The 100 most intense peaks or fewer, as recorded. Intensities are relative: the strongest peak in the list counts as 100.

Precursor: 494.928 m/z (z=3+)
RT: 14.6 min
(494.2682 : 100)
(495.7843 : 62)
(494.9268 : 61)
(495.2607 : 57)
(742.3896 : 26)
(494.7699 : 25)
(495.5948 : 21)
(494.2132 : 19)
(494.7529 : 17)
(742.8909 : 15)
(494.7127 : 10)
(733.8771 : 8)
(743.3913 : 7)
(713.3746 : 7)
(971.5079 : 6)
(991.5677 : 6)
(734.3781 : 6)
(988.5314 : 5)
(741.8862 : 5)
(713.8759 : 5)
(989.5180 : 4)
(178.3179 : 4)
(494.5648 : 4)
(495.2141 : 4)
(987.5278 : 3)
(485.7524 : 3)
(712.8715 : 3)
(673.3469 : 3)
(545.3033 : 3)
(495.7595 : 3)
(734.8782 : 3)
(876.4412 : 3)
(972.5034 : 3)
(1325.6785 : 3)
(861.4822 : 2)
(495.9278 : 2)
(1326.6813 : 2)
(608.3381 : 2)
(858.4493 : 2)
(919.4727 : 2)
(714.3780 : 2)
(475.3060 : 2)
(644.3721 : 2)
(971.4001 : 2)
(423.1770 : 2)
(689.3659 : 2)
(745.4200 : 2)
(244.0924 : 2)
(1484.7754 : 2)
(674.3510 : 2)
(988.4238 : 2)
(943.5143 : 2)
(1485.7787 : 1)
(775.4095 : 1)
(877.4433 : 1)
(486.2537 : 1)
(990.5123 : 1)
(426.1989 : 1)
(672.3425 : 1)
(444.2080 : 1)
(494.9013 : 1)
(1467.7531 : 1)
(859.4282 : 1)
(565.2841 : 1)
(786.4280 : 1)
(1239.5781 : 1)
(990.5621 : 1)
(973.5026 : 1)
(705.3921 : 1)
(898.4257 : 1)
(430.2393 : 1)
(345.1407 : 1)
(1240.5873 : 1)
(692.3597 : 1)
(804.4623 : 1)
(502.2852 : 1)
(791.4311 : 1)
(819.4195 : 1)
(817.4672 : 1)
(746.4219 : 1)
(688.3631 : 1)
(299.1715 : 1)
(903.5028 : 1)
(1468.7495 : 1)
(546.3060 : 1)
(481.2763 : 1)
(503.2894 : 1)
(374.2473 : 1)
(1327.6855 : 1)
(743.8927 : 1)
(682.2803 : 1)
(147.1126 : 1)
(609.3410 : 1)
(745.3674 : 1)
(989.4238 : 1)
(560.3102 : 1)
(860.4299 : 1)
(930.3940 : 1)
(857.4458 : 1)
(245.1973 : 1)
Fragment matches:
  608.3381 z5
  1239.5781 z11
  245.1973 c2
  475.3060 c4
  819.4195 c7
  876.4412 c8
  989.5180 c9
  1325.6785 c12
  1240.5873 z11+H
  494.9268 parent(3+)
  741.8862 parent(2+)
  495.2607 parent(3+) 13C
  495.5948 parent(3+) 13C2
  495.9278 parent(3+) 13C3
  609.3410 z5 13C
  877.4433 c8 13C
  1326.6813 c12 13C
  1327.6855 c12 13C2
Rank 1: KVMVC[+57.0215]SPGLAHQR, 99%
Molecular formula: C62H107N21O17S2 | Share of listed intensity explained: 29% | Backbone bonds with an ion: 6 of 12 | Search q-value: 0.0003 | Observed mass: 1481.762 Da

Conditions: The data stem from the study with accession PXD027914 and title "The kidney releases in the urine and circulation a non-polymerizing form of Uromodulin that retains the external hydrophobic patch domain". Sample conditions: organism: Homo sapiens; method: Orbitrap Fusion Lumos, trypsin digest, EThcD. enzyme=trypsin. Which fragmentation method? EThcD.